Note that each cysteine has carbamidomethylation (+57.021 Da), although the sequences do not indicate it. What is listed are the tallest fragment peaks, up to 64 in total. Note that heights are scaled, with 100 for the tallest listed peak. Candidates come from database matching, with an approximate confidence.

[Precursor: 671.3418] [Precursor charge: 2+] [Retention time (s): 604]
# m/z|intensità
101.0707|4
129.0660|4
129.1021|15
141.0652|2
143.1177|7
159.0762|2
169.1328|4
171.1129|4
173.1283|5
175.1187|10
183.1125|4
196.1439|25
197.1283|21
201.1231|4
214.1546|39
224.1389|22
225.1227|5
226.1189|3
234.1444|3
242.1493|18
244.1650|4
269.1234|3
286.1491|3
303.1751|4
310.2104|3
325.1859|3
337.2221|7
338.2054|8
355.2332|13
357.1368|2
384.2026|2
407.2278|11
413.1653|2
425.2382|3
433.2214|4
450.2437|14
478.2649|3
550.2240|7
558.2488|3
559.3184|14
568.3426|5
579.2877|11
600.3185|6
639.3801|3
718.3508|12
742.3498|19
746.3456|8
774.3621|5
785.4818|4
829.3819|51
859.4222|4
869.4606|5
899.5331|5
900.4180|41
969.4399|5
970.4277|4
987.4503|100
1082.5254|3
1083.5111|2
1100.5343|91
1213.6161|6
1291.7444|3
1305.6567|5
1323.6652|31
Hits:
#1 QLLSASYEFQR: confident, 99%
Modified residues: none
Calculated monoisotopic mass: 1340.6725 Da
Precursor mass error: -2.5 ppm
Explained intensity: 68%
Bond coverage: 10 of 10
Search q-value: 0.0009
Measured neutral mass: 1340.669 Da
Marked peaks: y(1) 175.1187; y(2) 303.1751; y(3) 450.2437; y(4) 579.2877; y(5) 742.3498; y(6) 829.3819; y(7) 900.4180; y(8) 987.4503; y(9) 1100.5343; y(10) 1213.6161; b(2) 242.1493; b(3) 355.2332; y(2)-17 286.1491; y(3)-17 433.2214; y(8)-18 969.4399; y(8)-17 970.4277; y(9)-18 1082.5254; y(9)-17 1083.5111; b(2)-18 224.1389; b(2)-17 225.1227; b(3)-18 337.2221; b(3)-17 338.2054; b(4)-17 425.2382; a(1) 101.0707; a(2) 214.1546; int(SA-18) 141.0652; int(SA) 159.0762; int(LS-28) 173.1283; int(LS-18) 183.1125; int(LS) 201.1231

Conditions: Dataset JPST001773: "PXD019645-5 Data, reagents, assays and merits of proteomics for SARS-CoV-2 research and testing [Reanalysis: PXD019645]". Digestion was done with trypsin. MS used: Orbitrap Fusion Lumos.